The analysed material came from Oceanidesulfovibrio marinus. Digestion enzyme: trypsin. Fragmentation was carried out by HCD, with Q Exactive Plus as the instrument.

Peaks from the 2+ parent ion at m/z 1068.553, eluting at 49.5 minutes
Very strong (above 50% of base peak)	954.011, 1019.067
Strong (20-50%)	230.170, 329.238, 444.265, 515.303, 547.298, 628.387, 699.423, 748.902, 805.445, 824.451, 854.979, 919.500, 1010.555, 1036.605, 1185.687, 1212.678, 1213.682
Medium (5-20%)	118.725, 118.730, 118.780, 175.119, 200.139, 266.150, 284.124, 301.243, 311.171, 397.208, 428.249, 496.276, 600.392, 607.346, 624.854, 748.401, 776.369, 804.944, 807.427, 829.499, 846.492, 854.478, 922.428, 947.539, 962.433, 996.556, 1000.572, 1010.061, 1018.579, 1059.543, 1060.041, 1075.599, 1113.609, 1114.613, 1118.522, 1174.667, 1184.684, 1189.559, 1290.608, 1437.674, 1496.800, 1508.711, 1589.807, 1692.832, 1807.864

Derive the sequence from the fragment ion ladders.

The precursor has m/z 1068.553 and charge 2+, which gives a neutral mass of 2135.091 Da.

Beginning at water plus a proton (19.018), read the y ions from the C-terminus:
y1 175.119: +156.101 = R
y? 547.298: +372.179 = residues not identified by this step
y? 776.369: +229.071 = possibly D + N
y? 962.433: +186.064 = possibly W, or A + D, or E + G
y? 1118.522: +156.089 = possibly R, or G + V
y? 1189.559: +71.037 = A
y? 1290.608: +101.049 = T
y? 1437.674: +147.066 = F
y? 1508.711: +71.037 = A
y? 1692.832: +184.121 = possibly A + L/I
y? 1807.864: +115.032 = D
From the final y ion to the whole peptide (MH+): 328.23 = V with the terminal +229.16

The b ladder begins at 1.007 (a proton) and is read from the N-terminus:
b1 329.238: +328.231 = V with the terminal +229.16
b2 444.265: +115.027 = D
b3 515.303: +71.038 = A
b4 628.387: +113.084 = L/I
b5 699.423: +71.036 = A
b6 846.492: +147.069 = F
b7 947.539: +101.047 = T
b8 1018.579: +71.040 = A
b9 1075.599: +57.020 = G
b10 1174.667: +99.068 = V
b? 1589.807: +415.140 = residues not identified by this step

Sequence with mass gaps: (+229.16)-VDALAFTAGV(186.064 Da)(229.071 Da)(372.179 Da)R. I and L are not distinguished.

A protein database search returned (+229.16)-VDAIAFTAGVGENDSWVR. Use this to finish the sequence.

186.064 Da is GE, whose residues add up to 186.064.
229.071 Da is ND, whose residues add up to 229.070.
372.179 Da is SWV, whose residues add up to 372.180.
The peptide's calculated mass is 2135.085 Da.

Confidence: 99%
Matched peaks: 444.265 -> b2 | 1213.682 -> b11-H2O | 547.298 -> y4 | 628.387 -> b4 | 515.303 -> b3 | 699.423 -> b5 | 230.170 -> tag ion | 329.238 -> b1 | 175.119 -> y1 | 1508.711 -> y14 | 846.492 -> b6 | 1060.041 -> prec-NH3^2 | 1692.832 -> y16 | 1290.608 -> y12 | 1437.674 -> y13 | 1118.522 -> y10 | 301.243 -> a1 | 962.433 -> y8 | 1059.543 -> prec-H2O^2 | 1174.667 -> b10 | 1189.559 -> y11 | 1000.572 -> b8-H2O | 600.392 -> a4 | 1018.579 -> b8 | 776.369 -> y6 | 1807.864 -> y17 | 947.539 -> b7 | 1589.807 -> b14 | 1075.599 -> b9